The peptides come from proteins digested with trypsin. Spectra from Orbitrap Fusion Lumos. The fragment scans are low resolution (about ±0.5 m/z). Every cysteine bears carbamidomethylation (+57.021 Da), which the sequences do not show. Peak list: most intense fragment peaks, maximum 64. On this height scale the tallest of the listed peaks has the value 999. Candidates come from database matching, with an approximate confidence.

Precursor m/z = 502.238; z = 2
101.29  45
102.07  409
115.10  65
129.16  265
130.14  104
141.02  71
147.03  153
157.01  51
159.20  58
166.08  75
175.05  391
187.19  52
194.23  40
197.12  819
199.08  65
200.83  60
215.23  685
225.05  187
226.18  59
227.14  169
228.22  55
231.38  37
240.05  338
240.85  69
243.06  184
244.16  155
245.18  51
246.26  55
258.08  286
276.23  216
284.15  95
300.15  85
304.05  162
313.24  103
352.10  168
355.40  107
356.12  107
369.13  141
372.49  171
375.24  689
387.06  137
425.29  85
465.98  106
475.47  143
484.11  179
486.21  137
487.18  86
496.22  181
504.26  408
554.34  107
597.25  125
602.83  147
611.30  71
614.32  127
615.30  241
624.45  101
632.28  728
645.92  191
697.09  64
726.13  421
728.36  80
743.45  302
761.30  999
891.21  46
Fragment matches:
y1	175.05
y2	304.05
y3	375.24
y4	504.26
y5	632.28
y6	761.30
b2	243.06
y1-H2O	157.01
y4-H2O	486.21
b2-H2O	225.05
b5-H2O	611.30
a1	102.07
a2	215.23
Best hit: ELEQEAER, 0.99
Theoretical neutral mass: 1002.4618 Da; Cleavages seen: 6 of 7; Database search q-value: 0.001; Neutral mass: 1002.461 Da